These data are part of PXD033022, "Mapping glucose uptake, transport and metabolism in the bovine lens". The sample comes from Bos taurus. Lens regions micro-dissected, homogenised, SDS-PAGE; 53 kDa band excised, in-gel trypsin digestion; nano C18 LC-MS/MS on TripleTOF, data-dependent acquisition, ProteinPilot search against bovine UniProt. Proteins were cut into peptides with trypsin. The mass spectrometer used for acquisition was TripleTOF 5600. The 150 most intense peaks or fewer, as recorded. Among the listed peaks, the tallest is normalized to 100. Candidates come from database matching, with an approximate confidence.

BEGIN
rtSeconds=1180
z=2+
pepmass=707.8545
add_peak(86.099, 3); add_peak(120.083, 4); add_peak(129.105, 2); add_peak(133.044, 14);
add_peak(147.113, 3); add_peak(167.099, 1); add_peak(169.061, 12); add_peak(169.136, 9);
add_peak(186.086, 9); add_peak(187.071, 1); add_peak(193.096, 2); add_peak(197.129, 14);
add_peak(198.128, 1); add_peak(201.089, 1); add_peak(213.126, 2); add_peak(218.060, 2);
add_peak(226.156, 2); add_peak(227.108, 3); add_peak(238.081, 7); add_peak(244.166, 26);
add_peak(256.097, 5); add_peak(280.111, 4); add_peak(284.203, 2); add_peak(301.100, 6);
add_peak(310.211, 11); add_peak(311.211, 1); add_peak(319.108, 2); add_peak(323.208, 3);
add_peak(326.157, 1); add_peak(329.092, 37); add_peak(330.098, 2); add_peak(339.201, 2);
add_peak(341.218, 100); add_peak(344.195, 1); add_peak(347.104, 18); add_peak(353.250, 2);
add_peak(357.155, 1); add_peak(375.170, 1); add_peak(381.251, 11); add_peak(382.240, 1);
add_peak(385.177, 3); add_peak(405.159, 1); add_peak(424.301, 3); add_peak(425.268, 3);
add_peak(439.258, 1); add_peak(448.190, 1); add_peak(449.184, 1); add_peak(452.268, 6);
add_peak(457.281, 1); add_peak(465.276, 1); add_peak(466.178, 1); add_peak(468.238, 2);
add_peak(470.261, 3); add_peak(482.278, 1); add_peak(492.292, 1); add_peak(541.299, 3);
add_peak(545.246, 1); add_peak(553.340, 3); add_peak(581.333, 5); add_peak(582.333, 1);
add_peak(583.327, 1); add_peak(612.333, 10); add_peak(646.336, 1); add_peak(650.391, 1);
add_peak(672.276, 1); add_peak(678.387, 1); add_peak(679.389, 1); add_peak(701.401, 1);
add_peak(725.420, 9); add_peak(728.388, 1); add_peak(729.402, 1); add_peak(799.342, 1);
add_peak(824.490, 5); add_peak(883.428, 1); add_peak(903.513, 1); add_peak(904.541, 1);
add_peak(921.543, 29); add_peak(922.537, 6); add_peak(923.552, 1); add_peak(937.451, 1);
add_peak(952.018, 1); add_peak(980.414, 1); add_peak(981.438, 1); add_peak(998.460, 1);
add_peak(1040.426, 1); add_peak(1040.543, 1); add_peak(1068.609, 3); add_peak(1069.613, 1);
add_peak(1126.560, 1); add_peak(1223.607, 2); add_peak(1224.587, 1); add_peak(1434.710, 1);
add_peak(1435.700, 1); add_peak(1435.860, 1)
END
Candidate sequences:
1) EGC[Carbamidomethyl]FPVLAAEPPK: 0.99
Formula: C64H99N15O19S | Monoisotopic mass: 1413.6962 Da | Precursor error: -1.3 ppm | Matched intensity: 76% | Source protein: Beta-crystallin B1 (CRYBB1, P07318) | Species: Bos taurus | Measured neutral mass: 1413.694 Da
Explained peaks:
- y1 +K, 147.11
- y2 +P, 244.17
- y3 +P, 341.22
- y4 +E, 470.26
- y5 +A, 541.30
- y6 +A, 612.33
- y7 +L, 725.42
- y8 +V, 824.49
- y9 +P, 921.54
- y10 +F, 1068.61
- b2 +EG, 187.07
- b3 +C[Carbamidomethyl], 347.10
- y2-H2O, 226.16
- y3-H2O, 323.21
- y9-H2O²⁺, 452.27
- b2-H2O, 169.06
- b3-H2O, 329.09
- b6-H2O, 672.28
- a3, 319.11
- int PV, 197.13
- int GC[Carbamidomethyl], 218.06
- int PVL, 310.21
- int FPV, 344.20
- int PVLA, 381.25
- int C[Carbamidomethyl]FP, 405.16
- int FPVL, 457.28
- int PVLAAE, 581.33
- L/I immonium, 86.10
- F immonium, 120.08
- C(cam) immonium, 133.04
- int PVL 13C, 311.21
- b3-H2O 13C, 330.10
- int PVLAAE 13C, 582.33
- y10 13C, 1069.61